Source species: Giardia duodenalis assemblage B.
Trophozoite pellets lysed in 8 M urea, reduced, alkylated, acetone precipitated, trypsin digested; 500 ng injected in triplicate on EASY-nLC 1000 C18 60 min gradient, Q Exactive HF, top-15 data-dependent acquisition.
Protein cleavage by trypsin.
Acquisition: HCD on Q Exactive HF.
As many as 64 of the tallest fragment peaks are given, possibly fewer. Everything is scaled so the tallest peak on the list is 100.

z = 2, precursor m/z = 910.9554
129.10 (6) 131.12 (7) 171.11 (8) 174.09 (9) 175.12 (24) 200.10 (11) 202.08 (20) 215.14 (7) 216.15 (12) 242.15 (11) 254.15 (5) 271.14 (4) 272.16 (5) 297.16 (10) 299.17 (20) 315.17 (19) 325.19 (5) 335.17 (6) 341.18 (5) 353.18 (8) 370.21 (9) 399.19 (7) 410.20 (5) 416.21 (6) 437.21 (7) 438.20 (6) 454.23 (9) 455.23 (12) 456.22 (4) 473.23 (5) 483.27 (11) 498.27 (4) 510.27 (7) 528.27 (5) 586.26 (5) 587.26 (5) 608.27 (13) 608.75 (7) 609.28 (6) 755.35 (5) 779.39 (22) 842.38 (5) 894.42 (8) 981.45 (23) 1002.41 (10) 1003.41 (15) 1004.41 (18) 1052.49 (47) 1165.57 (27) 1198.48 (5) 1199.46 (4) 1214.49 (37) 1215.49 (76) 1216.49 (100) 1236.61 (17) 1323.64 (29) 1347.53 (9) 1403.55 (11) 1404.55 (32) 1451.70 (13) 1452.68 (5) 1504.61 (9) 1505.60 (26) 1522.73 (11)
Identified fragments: y1+ 175.12, y7+ 779.39, y8+ 894.42, y9+ 981.45, y10+ 1052.49, y11+ 1165.57, y12+ 1236.61, y13+ 1323.64, y14+ 1451.70, y15+ 1522.73, b2+ 171.11, b3+ 299.17, b4+ 370.21, b5+ 498.27, b4-NH3+ 353.18, internal AQA 271.14
Call: VAQAQSAIASDGMTALMR (prob. 99%)
Modified residues: none
Elemental formula: C74H129N23O26S2
Calculated mass: 1819.8921 Da
Explained intensity: 30%
Bond coverage: 11 of 17
Observed mass: 1819.896 Da
Order not fixed by the main ion series: V1-A2, G12-M17
Apparently also in the isolation window: NSLTGMPDC[Carbamidomethyl]SFGFNDR (2+), giving b2+ 202.08, b3+ 315.17, b4+ 416.21, b5+ 473.23, y6+ 755.35, y7+ 842.38, y8+ 1002.41, y10+ 1214.49